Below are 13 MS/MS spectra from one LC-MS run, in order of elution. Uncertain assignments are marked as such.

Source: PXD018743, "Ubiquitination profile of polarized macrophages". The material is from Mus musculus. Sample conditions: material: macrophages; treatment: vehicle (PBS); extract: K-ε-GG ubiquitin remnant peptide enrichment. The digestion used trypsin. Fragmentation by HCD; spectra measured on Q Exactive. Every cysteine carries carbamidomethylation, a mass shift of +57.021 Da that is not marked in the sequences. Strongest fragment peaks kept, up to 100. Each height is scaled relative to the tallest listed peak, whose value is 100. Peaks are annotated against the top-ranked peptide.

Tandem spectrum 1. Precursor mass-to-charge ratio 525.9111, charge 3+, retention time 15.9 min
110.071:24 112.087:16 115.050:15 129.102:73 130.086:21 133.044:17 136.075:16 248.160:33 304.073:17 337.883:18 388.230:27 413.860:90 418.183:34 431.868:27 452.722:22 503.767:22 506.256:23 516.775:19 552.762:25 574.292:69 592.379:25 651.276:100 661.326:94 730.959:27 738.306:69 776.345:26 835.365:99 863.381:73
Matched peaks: 248.160: y2; 651.276: y6; 738.306: y7; 835.365: y8; 418.183: y8(2+); 129.102: y1-H2O; 130.086: y1-NH3; 133.044: imm. C(cam)
Top candidate: QK(gg)QQNPSGACDTK (0.90)

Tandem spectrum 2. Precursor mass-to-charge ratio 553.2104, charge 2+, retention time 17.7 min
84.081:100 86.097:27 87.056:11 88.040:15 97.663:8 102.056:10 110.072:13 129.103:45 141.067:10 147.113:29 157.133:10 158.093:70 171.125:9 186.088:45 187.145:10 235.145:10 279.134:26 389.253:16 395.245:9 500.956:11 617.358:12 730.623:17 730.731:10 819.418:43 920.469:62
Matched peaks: no ion series assigned
Top candidate: unknown

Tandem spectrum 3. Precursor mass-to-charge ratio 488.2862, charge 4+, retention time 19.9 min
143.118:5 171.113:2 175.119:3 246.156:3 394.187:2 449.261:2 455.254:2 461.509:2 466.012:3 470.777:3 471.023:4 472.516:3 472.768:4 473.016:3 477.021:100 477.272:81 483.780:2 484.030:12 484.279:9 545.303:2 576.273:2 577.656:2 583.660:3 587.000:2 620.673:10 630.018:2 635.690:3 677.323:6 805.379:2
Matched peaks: no ion series assigned
Top candidate: unidentified

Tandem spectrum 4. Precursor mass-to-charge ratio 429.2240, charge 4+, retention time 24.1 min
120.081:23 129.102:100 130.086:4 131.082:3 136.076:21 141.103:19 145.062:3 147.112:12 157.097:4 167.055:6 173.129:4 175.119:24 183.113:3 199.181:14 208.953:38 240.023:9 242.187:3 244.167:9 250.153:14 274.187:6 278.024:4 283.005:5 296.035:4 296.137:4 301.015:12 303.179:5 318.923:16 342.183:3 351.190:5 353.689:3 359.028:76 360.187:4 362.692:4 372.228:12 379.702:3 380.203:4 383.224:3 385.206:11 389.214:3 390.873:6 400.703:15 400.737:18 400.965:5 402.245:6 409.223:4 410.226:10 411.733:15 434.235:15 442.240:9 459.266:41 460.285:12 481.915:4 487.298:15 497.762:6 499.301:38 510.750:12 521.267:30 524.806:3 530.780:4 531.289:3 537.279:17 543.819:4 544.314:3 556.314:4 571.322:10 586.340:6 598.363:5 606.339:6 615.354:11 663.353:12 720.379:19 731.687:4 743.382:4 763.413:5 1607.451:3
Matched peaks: 175.119: y1; 274.187: y2; 402.245: y3; 459.266: y4; 606.339: y5; 663.353: y6; 720.379: y7; 380.203: b3; 497.762: b8(2+); 442.240: y4-NH3; 120.081: imm. F
Top candidate: HKNEGSVK(gg)GGFGQVR (0.75); or HK(gg)NEGSVKGGFGQVR (0.20)
Same sequence; the site is what is uncertain.

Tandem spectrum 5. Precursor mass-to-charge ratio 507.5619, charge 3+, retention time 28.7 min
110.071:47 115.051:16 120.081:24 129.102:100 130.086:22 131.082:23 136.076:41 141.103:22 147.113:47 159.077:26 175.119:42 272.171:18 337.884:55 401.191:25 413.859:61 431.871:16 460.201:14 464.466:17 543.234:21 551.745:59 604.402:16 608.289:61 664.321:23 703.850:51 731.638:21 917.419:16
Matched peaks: 175.119: y1; 664.321: y4; 401.191: y5(2+); 551.745: y7(2+); 608.289: y8(2+); 159.077: b2; 543.234: y7-NH3(2+); 131.082: a2; 110.071: imm. H
Top candidate: GTM(ox)IWDHCK(gg)SR (0.90)

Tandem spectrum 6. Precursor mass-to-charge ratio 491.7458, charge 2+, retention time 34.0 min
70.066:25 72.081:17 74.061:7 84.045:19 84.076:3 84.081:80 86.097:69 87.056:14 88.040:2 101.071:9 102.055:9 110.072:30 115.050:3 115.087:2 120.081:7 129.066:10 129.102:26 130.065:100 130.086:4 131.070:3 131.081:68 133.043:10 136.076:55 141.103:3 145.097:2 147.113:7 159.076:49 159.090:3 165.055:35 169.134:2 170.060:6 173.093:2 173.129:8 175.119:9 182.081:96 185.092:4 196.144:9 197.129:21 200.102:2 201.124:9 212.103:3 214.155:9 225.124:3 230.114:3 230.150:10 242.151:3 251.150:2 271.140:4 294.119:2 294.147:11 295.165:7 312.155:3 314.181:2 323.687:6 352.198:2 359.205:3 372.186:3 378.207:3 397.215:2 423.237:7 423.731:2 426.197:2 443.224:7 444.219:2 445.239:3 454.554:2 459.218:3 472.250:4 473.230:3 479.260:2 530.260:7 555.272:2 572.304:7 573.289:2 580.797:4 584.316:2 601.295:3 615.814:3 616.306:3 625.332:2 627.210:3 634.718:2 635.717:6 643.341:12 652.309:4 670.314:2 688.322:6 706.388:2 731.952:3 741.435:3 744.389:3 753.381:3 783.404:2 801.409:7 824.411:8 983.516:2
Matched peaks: no ion series assigned
Top candidate: unknown

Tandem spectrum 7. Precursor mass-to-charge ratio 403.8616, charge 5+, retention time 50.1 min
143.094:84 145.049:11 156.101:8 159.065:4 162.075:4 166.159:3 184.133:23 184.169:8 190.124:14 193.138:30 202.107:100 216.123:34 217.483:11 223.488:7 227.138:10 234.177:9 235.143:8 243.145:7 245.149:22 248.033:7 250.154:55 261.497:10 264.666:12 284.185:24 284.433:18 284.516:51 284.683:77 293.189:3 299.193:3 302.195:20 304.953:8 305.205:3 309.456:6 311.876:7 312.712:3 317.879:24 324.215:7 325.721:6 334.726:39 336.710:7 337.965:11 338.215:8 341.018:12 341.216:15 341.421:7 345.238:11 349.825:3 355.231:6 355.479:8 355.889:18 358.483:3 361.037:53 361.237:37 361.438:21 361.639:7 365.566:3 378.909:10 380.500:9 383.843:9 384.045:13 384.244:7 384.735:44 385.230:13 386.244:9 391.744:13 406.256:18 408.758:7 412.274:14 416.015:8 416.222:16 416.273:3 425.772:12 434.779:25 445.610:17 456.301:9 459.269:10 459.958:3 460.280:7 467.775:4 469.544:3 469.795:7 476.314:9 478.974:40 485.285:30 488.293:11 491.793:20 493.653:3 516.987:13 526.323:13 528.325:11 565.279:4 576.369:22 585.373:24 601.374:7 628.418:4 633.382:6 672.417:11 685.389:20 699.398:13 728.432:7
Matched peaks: no ion series assigned
Top candidate: no peptide assigned

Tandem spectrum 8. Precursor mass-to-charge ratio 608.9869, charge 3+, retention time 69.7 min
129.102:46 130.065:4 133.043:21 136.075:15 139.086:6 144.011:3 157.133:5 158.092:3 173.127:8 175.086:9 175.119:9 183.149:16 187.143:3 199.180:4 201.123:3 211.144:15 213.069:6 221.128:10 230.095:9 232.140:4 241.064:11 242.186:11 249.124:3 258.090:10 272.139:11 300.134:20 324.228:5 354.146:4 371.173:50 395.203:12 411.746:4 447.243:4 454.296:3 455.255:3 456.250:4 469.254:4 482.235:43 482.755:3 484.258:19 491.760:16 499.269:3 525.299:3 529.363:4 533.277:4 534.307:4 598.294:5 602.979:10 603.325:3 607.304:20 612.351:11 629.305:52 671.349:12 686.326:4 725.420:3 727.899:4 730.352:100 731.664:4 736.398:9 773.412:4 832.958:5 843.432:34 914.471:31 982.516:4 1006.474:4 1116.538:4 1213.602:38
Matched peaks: no ion series assigned
Top candidate: no confident match

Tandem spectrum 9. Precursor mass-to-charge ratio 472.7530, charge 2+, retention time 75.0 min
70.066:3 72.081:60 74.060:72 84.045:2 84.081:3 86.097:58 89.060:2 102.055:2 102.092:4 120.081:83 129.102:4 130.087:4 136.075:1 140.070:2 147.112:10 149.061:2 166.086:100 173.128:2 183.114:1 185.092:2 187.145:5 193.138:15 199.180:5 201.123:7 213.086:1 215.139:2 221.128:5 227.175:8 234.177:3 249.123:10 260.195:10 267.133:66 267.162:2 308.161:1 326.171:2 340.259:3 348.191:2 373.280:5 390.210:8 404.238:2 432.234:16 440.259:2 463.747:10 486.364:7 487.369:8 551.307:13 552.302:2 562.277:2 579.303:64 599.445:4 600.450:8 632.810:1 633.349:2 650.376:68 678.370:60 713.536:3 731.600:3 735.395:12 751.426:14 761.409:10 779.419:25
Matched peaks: no ion series assigned
Top candidate: no confident match

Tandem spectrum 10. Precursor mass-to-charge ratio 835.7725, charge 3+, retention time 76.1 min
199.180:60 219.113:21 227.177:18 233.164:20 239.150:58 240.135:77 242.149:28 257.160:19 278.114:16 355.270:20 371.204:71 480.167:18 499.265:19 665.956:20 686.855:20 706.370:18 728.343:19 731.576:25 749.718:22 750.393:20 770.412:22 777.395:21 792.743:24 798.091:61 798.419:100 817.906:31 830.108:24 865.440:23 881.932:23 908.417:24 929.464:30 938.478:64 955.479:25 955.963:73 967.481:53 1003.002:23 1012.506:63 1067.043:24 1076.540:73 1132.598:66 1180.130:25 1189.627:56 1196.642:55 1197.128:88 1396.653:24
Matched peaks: no ion series assigned
Top candidate: none found

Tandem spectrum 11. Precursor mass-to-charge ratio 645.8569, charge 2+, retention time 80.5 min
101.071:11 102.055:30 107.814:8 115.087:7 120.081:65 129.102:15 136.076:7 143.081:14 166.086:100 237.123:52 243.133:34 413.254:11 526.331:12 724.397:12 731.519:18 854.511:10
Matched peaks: 166.086: y1; 237.123: y2; 413.254: internal LLW; 101.071: imm. Q; 120.081: imm. F
Top candidate: TPLLWTQTLAF (0.60); or something else (0.40)

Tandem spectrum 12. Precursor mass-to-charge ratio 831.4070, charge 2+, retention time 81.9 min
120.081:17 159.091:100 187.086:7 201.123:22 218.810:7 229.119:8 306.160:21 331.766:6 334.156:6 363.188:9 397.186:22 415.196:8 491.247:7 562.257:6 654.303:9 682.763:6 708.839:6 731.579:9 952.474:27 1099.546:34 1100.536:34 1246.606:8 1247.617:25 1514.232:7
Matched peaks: no ion series assigned
Top candidate: unidentified

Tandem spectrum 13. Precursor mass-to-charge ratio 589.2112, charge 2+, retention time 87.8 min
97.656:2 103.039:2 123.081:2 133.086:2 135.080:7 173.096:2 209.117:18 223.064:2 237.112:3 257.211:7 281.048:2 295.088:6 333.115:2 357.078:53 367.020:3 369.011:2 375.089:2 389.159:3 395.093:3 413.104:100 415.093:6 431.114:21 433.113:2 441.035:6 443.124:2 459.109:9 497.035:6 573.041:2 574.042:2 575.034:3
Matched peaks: no ion series assigned
Top candidate: no reliable match